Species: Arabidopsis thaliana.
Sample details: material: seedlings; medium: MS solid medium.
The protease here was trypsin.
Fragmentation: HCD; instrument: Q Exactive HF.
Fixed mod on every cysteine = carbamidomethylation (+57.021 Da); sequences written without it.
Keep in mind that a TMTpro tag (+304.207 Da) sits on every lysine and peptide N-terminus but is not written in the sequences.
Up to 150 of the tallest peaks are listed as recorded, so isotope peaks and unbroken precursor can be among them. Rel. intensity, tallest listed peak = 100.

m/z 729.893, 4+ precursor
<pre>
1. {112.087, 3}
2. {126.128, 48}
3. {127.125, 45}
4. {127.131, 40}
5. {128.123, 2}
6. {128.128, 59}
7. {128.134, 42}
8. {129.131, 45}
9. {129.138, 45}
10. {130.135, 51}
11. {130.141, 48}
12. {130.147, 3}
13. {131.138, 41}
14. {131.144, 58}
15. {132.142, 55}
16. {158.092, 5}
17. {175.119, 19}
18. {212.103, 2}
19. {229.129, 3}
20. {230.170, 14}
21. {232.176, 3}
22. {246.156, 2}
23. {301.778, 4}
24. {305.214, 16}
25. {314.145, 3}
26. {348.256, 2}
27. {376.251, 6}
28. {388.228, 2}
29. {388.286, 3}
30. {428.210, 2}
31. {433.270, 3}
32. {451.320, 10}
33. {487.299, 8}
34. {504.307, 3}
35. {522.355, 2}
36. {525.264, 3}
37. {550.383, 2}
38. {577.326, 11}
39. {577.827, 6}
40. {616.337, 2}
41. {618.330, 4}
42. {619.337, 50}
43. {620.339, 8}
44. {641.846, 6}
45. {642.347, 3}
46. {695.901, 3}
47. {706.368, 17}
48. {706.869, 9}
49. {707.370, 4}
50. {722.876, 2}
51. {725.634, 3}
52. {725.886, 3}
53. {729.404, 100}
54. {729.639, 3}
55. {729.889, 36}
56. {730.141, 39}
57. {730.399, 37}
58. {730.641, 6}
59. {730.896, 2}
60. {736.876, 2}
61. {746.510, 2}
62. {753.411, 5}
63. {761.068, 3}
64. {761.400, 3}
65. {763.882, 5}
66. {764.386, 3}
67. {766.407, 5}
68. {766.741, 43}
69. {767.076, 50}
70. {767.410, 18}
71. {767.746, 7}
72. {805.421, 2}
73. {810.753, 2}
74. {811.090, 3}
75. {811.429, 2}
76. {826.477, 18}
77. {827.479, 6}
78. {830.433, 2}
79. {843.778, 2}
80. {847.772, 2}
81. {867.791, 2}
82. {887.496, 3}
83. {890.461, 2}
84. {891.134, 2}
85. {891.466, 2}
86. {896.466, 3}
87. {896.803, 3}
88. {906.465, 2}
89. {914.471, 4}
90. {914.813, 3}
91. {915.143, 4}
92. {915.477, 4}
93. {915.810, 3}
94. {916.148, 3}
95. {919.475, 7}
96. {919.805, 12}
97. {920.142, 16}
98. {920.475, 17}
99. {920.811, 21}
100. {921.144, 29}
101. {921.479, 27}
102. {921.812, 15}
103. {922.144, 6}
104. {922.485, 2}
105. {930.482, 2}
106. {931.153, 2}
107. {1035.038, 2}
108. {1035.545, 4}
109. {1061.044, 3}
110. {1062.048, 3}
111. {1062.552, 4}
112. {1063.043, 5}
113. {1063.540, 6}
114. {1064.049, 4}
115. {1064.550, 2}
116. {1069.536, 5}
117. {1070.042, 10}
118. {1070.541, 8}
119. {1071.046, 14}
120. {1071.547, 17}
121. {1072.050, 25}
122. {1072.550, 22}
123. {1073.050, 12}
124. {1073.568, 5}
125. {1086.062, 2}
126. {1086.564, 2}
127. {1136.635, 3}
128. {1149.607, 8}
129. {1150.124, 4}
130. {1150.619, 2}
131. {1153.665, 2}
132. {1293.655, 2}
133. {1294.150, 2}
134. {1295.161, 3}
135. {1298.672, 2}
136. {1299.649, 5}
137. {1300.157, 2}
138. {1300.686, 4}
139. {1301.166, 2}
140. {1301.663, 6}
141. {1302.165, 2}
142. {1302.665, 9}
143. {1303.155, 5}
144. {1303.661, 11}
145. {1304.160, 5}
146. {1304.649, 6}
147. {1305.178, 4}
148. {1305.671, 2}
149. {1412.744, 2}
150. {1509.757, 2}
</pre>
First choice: AGADPNQKDEEGNRPLEVAAAR, almost certain
Mods: only the fixed ones | Chemical formula: C110[13C]14H204N34[15N]4O42 | Bonds covered: 16 of 21 | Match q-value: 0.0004 | Precursor neutral mass: 2915.543 Da
Fragment annotation: 175.119 (y1+); 246.156 (y2+); 388.228 (y4+); 487.299 (y5+); 616.337 (y6+); 826.477 (y8+); 577.326 (y11++); 641.846 (y12++); 706.368 (y13++); 763.882 (y14++); 1149.607 (y18++); 766.741 (y18+++); 847.772 (y21+++); 376.251 (b1+); 433.270 (b2+); 504.307 (b3+); 619.337 (b4+); 830.433 (b6+); 695.901 (b8++); 753.411 (b9++); 810.753 (b17+++); 843.778 (b18+++); 1300.686 (b19++); 158.092 (y1-NH3+); 229.129 (y2-NH3+); 1035.545 (y16-NH3++); 1086.062 (b15-NH3++); 348.256 (a1+); 725.634 (parent-NH3++++); 729.889 (parent++++); 212.103 (internal-PN); 887.496 (internal-PNQKD); 112.087 (imm. R-NH3); 305.214 (cleaved tag); 126.128 (tag reporter); 127.125 (tag reporter); 127.131 (tag reporter); 128.123 (tag reporter); 128.128 (tag reporter); 128.134 (tag reporter); 129.131 (tag reporter); 129.138 (tag reporter); 130.135 (tag reporter); 130.141 (tag reporter); 130.147 (tag reporter); 131.138 (tag reporter); 131.144 (tag reporter); 132.142 (tag reporter); 577.827 (y11++ 13C); 620.339 (b4+ 13C); 642.347 (y12++ 13C); 706.869 (y13++ 13C); 707.370 (y13++ 13C2); 725.886 (parent-NH3++++ 13C); 730.141 (parent++++ 13C); 764.386 (y14++ 13C); 767.076 (y18+++ 13C); 767.410 (y18+++ 13C2); 767.746 (y18+++ 13C3); 811.090 (b17+++ 13C); 811.429 (b17+++ 13C2); 827.479 (y8+ 13C); 1086.564 (b15-NH3++ 13C)